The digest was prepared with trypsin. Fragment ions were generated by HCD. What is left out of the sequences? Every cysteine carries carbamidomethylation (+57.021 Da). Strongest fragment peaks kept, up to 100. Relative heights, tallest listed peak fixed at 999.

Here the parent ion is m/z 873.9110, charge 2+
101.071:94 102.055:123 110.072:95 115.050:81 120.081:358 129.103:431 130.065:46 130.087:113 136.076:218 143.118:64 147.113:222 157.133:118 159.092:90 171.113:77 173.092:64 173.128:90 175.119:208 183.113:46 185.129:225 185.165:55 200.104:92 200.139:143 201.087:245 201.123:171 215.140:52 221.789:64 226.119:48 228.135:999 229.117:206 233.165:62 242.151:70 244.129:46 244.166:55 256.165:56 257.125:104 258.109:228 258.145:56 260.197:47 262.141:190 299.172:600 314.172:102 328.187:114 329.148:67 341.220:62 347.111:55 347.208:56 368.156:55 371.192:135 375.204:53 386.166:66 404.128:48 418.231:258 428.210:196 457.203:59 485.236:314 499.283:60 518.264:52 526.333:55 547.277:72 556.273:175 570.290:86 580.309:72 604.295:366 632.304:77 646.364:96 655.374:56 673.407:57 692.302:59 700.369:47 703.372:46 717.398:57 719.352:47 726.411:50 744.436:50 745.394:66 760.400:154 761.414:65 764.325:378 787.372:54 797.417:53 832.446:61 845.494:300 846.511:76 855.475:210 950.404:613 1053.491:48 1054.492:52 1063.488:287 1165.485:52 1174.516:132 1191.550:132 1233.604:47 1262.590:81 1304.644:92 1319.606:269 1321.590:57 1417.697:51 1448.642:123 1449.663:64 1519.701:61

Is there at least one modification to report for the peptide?
Yes. Reportable: carbamylation on the N-terminus.

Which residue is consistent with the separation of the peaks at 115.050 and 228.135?
gap=113.085; residue=leucine or isoleucine (L/I); residue mass=113.084

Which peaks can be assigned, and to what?
101.071	imm. Q
102.055	imm. E
115.050	b1
129.103	y1-H2O
130.087	y1-NH3
147.113	y1
157.133	LA-CO internal
159.092	imm. W
173.092	AE-CO internal
185.129	LA internal
200.104	AQ internal
200.139	a2
201.087	AE internal
228.135	b2
242.151	QI internal
244.129	y2-H2O
257.125	GAQ internal
258.109	AEG internal
262.141	y2
299.172	b3
314.172	LAE internal
329.148	AEGA internal
371.192	LAEG internal
386.166	EGAQ internal
418.231	y4
428.210	b4
485.236	b5
547.277	y5
556.273	b6
604.295	y6
764.325	y7
797.417	b8
950.404	y8
1063.488	y9
1174.516	y10-NH3
1191.550	y10
1262.590	y11
1319.606	y12
1448.642	y13

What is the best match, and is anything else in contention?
{"(carb)-ALAEGAQIWCGEGVDK": "very high, 99%"}